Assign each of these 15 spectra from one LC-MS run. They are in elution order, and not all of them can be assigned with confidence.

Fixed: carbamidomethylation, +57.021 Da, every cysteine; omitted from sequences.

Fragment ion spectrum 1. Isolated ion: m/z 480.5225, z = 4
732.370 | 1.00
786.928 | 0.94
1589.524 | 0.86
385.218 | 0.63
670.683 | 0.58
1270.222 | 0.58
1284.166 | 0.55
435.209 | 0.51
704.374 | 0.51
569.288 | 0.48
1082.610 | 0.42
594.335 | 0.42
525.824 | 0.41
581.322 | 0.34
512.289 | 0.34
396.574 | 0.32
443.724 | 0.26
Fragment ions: {"525.824": "y9++", "396.574": "y10+++ +H", "512.289": "y13+++ +PSY", "385.218": "b3 +IRD", "732.370": "b6 +PSY", "435.209": "b7++ +H", "786.928": "b13++", "704.374": "a6"}
Suggested sequence: IRDPSYHVTLRPHISK
Confidence in the match: 0.90
Not ruled out: none in contention
Mods: none | Formula: C86H139N27O23 | Theoretical neutral mass: 1918.0537 Da

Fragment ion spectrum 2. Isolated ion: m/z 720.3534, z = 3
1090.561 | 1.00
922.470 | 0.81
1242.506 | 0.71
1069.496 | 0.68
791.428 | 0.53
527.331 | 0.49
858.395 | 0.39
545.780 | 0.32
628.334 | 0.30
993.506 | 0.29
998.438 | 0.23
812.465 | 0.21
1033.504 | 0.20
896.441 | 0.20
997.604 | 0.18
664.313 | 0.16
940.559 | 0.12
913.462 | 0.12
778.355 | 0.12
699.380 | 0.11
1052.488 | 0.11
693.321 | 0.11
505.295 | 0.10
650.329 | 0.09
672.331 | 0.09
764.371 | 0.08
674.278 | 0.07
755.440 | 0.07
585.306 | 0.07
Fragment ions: {"505.295": "y5", "791.428": "y8 +ASQ", "922.470": "y9 +M", "993.506": "y10 +A", "1090.561": "y11 +P", "545.780": "y11++", "585.306": "b6", "672.331": "b7 +S", "858.395": "b9 +AD", "1069.496": "b11 +PN"}
Suggested sequence: IAQGSQSADPNPAMASQTASVK
Confidence in the match: 0.90
Not ruled out: none in contention
Mods: none | Formula: C88H147N27O34S | Theoretical neutral mass: 2158.0324 Da

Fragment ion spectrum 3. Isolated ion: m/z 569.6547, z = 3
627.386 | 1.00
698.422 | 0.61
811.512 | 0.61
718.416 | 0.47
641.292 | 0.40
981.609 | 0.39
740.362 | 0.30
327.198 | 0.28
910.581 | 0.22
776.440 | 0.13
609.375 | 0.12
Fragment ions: {"627.386": "y6", "698.422": "y7 +A", "811.512": "y8 +L", "910.581": "y9 +V", "981.609": "y10 +A", "718.416": "y15++", "609.375": "y6-H2O"}
Suggested sequence: GVDPAASQAVLAPTKPGK
Confidence in the match: 0.90
Not ruled out: none in contention
Mods: none | Formula: C75H127N21O24 | Theoretical neutral mass: 1705.9363 Da

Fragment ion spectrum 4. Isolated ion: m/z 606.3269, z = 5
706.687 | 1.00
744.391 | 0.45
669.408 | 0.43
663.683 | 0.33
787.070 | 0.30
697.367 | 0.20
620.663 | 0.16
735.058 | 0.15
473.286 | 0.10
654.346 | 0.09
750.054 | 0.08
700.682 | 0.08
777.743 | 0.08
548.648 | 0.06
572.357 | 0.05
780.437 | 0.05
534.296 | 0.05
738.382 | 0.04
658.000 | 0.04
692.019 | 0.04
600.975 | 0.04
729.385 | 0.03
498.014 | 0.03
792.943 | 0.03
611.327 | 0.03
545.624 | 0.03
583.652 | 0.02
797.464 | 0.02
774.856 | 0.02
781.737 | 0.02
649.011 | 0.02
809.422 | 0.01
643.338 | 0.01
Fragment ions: {"473.286": "y4", "572.357": "y5 +V", "669.408": "y6 +P", "797.464": "y7 +Q", "697.367": "y12++", "545.624": "b13+++", "620.663": "b15+++ +PQ", "663.683": "b16+++ +E", "706.687": "b17+++ +E", "744.391": "b18+++ +L", "787.070": "b19+++ +Q", "780.437": "y7-NH3", "809.422": "b13-NH3++"}
Suggested sequence: RQNHTYRPNRPLTPQEELQPVGQIR
Confidence in the match: 0.90
Not ruled out: none in contention
Mods: none | Formula: C130H211N45O39 | Theoretical neutral mass: 3026.5911 Da

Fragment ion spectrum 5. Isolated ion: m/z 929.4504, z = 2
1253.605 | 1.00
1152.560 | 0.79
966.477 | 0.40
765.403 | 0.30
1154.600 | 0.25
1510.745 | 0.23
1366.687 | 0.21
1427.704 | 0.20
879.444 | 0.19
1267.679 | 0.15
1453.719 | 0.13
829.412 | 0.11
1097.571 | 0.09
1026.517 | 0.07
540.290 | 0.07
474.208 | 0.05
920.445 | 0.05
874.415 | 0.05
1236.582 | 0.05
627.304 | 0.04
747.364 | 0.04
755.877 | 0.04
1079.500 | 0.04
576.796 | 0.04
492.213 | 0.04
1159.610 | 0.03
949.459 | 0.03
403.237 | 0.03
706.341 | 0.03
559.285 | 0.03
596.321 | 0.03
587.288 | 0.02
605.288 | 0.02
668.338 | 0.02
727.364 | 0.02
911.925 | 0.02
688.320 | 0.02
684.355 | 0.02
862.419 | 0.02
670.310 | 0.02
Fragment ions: {"540.290": "y4", "765.403": "y6 +PQ", "879.444": "y7 +N", "966.477": "y8 +S", "1152.560": "y9 +W", "1253.605": "y10 +T", "627.304": "y10++", "1366.687": "y11 +I", "1453.719": "y12 +S", "727.364": "y12++", "1510.745": "y13 +G", "755.877": "y13++", "829.412": "y14++ +F", "492.213": "b5", "605.288": "b6 +I", "706.341": "b7 +T", "862.419": "y7-NH3", "949.459": "y8-NH3", "1236.582": "y10-NH3", "747.364": "y13-NH3++", "587.288": "b6-H2O", "874.415": "b8-H2O", "920.445": "precursor-H2O++"}
Suggested sequence: AEFGSITWSNPQHEVR
Confidence in the match: 0.99
Not ruled out: none in contention
Mods: none | Formula: C82H120N24O26 | Theoretical neutral mass: 1856.8806 Da

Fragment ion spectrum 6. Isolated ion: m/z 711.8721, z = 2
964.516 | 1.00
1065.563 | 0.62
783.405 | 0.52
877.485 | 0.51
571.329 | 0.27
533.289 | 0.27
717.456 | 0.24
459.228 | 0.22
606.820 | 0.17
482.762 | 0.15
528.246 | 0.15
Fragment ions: {"717.456": "y6", "877.485": "y7 +C", "964.516": "y8 +S", "482.762": "y8++", "1065.563": "y9 +T", "533.289": "y9++", "606.820": "y10++ +F", "459.228": "b4", "528.246": "b5-H2O"}
Suggested sequence: (pyro)-QVFTSCTDLLKK
Confidence in the match: 0.90
Not ruled out: none in contention
Mods: cyclisation to pyroglutamate on the N-terminus | Formula: C63H103N15O20S | Theoretical neutral mass: 1421.7225 Da

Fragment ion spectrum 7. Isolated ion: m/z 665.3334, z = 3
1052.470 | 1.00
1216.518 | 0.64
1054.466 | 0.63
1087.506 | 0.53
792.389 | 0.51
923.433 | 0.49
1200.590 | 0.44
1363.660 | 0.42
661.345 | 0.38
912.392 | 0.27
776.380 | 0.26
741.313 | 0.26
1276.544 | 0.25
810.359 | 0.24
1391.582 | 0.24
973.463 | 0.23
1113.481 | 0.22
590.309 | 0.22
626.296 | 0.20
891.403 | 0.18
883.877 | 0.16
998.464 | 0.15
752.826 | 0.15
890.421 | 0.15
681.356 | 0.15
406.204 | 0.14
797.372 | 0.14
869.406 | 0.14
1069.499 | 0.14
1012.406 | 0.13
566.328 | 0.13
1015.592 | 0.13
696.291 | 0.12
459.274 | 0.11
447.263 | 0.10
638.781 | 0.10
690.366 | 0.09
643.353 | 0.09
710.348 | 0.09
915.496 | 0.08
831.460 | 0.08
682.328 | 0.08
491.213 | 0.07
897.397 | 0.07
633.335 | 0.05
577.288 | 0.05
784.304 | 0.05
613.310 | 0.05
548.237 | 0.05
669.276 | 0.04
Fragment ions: {"566.328": "y5", "681.356": "y6 +D", "973.463": "y8 +YE", "1087.506": "y9 +N", "1200.590": "y10 +L", "1363.660": "y11 +Y", "682.328": "y11++", "797.372": "y13++ +TE", "890.421": "y15++ +SV", "792.389": "y7-H2O", "1069.499": "y9-H2O", "613.310": "b6-H2O", "776.380": "b7-H2O"}
Suggested sequence: TISVTEYLNYEDGKFSK
Confidence in the match: 0.99
Not ruled out: none in contention
Mods: none | Formula: C90H136N20O31 | Theoretical neutral mass: 1992.9680 Da

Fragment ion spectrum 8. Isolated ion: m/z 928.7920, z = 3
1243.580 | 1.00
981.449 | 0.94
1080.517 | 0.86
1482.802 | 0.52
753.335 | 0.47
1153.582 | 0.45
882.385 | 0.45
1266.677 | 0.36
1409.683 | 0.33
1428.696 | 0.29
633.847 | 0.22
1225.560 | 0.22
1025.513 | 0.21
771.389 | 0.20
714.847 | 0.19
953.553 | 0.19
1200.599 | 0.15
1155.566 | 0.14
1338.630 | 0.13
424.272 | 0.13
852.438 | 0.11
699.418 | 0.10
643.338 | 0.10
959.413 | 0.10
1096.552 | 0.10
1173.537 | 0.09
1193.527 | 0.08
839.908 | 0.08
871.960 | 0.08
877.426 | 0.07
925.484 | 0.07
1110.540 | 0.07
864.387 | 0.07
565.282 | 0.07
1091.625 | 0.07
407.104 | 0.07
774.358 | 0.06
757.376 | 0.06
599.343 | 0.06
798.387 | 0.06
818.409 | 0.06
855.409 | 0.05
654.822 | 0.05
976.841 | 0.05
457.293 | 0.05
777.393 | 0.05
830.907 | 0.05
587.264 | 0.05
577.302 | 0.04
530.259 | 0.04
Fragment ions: {"565.282": "y4", "753.335": "y6 +GM", "882.385": "y7 +E", "981.449": "y8 +V", "1080.517": "y9 +V", "1243.580": "y10 +Y", "599.343": "b6", "1200.599": "b12", "1428.696": "b14 +NN", "714.847": "b14++", "771.389": "b15++ +L", "1110.540": "b21++", "1225.560": "y10-H2O", "1338.630": "y11-H2O"}
Suggested sequence: GVVTLEEGKSAENNLYVVEGMQFDR
Confidence in the match: 0.90
Not ruled out: none in contention
Mods: none | Formula: C120H190N32O42S | Theoretical neutral mass: 2783.3436 Da

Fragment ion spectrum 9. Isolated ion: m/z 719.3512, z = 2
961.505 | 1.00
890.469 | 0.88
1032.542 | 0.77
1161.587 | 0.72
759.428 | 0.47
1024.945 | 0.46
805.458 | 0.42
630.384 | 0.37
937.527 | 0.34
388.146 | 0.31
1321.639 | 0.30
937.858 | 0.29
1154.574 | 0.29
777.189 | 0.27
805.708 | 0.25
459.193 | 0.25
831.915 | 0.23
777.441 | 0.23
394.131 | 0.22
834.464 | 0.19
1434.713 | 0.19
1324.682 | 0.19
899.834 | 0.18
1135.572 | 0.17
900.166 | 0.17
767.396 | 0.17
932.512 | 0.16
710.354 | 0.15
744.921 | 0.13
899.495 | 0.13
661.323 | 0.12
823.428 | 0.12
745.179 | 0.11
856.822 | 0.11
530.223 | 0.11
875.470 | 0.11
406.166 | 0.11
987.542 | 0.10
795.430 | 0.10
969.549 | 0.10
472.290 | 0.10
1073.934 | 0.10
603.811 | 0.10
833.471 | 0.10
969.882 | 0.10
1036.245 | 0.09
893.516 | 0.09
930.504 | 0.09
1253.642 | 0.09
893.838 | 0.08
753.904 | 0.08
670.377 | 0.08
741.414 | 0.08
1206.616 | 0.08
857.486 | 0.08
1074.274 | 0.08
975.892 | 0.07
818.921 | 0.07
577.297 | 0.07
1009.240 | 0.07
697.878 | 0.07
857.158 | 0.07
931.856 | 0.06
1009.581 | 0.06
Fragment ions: {"630.384": "y6", "759.428": "y7 +E", "890.469": "y8 +M", "961.505": "y9 +A", "1032.542": "y10 +A", "1161.587": "y11 +E", "406.166": "b3 +EFE", "741.414": "y7-H2O", "459.193": "b4-H2O", "530.223": "b5-H2O", "710.354": "precursor-H2O++"}
Suggested sequence: EFEAAMEGIEALK
Confidence in the match: 0.99
Not ruled out: none in contention
Mods: none | Formula: C63H100N14O22S | Theoretical neutral mass: 1436.6857 Da

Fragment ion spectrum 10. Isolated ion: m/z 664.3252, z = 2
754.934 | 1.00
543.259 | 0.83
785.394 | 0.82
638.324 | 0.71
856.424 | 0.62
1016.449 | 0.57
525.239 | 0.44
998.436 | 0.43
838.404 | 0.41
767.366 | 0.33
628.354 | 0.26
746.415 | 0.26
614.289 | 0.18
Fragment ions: {"543.259": "b4", "785.394": "b6 +IE", "856.424": "b7 +A", "1016.449": "b8 +C", "525.239": "b4-H2O", "638.324": "b5-H2O", "767.366": "b6-H2O", "838.404": "b7-H2O", "998.436": "b8-H2O"}
Suggested sequence: EIWNIEACPVP
Confidence in the match: 0.90
Not ruled out: none in contention
Mods: only the fixed ones | Formula: C60H90N14O18S | Theoretical neutral mass: 1326.6278 Da

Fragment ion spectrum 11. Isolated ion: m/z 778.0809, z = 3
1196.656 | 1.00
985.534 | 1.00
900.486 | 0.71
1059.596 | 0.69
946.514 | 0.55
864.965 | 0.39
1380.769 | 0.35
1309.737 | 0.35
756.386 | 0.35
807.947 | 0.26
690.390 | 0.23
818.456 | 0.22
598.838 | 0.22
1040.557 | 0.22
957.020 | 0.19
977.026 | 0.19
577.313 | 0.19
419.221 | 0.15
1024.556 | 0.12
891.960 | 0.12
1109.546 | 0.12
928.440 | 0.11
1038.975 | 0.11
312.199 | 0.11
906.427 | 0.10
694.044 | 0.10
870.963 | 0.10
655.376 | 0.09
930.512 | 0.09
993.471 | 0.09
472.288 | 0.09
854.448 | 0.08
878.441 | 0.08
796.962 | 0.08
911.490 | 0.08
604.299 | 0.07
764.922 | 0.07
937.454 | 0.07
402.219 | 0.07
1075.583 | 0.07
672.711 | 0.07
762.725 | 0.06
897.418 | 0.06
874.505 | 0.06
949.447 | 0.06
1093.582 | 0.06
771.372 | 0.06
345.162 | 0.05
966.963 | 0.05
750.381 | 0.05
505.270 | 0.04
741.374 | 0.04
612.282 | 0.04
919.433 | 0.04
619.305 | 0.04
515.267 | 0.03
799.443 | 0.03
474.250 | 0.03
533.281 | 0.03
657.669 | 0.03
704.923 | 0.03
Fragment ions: {"577.313": "y5", "690.390": "y6 +L", "818.456": "y7 +Q", "946.514": "y8 +Q", "1059.596": "y9 +L", "1196.656": "y10 +H", "598.838": "y10++", "1309.737": "y11 +L", "655.376": "y11++", "1380.769": "y12 +A", "807.947": "y14++ +SF", "864.965": "y15++ +N", "900.486": "y16++ +A", "957.020": "y17++ +L", "985.534": "y18++ +G", "533.281": "b5", "604.299": "b6 +A", "402.219": "y3-NH3", "799.443": "y14-NH3++", "891.960": "y16-NH3++", "977.026": "y18-NH3++", "1040.557": "y19-H2O++", "345.162": "b3-H2O", "515.267": "b5-H2O"}
Suggested sequence: FSQGLANSFALHLQQLSAPFR
Confidence in the match: 0.99
Not ruled out: none in contention
Mods: none | Formula: C107H162N30O29 | Theoretical neutral mass: 2331.2124 Da

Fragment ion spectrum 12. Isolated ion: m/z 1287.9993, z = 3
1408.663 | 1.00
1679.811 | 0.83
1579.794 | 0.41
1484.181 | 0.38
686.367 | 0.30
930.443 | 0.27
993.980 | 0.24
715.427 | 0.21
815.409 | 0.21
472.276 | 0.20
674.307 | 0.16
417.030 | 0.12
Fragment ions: {"686.367": "y6", "815.409": "y7 +E", "930.443": "y8 +D", "1408.663": "y12", "1679.811": "y15 +SAI", "715.427": "b6", "1579.794": "b30-H2O++"}
Suggested sequence: IYNKPVPGTTVEEIAGGLTEISAIYESVDEPEEALK
Confidence in the match: 0.60
Not ruled out: other (prob. 0.40)

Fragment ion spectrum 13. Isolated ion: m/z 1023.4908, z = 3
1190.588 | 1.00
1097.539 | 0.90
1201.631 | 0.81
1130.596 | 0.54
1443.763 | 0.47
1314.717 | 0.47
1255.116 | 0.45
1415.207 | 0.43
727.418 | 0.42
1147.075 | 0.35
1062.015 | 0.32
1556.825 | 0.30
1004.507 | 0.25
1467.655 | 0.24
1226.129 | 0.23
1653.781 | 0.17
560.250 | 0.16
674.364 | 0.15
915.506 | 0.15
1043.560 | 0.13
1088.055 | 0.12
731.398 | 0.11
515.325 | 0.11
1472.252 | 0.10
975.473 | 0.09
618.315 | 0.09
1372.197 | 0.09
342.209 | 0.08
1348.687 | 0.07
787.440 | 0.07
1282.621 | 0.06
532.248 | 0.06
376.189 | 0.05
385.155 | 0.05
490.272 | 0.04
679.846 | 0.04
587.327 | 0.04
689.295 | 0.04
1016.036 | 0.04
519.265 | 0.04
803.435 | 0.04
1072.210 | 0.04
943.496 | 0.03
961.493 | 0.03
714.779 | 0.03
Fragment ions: {"515.325": "y4", "727.418": "y6 +PD", "943.496": "y8 +TD", "1004.507": "y17++", "1062.015": "y18++ +D", "1097.539": "y19++ +A", "1147.075": "y20++ +V", "1190.588": "y21++ +S", "1255.116": "y22++ +E", "560.250": "b4", "689.295": "b5 +E"}
Suggested sequence: (pyro)-QYVWESVADSSSYLIREETDPDNILR
Confidence in the match: 0.90
Not ruled out: none in contention
Mods: cyclisation to pyroglutamate on the N-terminus | Formula: C135H202N34O48 | Theoretical neutral mass: 3067.4411 Da

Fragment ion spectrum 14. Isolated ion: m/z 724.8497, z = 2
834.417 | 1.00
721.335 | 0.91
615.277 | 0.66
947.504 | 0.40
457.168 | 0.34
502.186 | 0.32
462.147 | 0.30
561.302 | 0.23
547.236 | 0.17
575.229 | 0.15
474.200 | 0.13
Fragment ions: {"561.302": "y4", "721.335": "y5 +C", "834.417": "y6 +L", "947.504": "y7 +L", "615.277": "b5", "462.147": "internal-CDW", "575.229": "internal-LCDW"}
Suggested sequence: (pyro)-QEFNLLCDWIK
Confidence in the match: 0.90
Not ruled out: none in contention
Mods: cyclisation to pyroglutamate on the N-terminus | Formula: C67H97N15O19S | Theoretical neutral mass: 1447.6806 Da

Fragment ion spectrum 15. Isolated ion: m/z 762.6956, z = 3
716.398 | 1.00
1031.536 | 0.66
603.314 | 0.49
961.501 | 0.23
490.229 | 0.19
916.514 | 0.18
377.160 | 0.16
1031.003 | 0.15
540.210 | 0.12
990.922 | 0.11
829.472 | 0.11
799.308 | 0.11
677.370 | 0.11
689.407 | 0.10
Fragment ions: {"490.229": "y4", "603.314": "y5 +I", "716.398": "y6 +L", "829.472": "y7 +I", "916.514": "y8 +S", "1031.536": "y9 +D", "540.210": "b4", "799.308": "b6 +CV"}
Suggested sequence: DFNYCVIDEVDSILIDEAR
Confidence in the match: 0.90
Not ruled out: none in contention
Mods: only the fixed ones | Formula: C99H152N24O36S | Theoretical neutral mass: 2285.0522 Da

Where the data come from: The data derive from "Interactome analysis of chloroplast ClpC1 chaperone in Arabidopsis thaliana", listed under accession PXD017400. The sample under study is from Arabidopsis thaliana. Recorded for this sample: material: rosette leaf, StrepTactin affinity eluate. The digesting enzyme was trypsin. MS used: Q Exactive.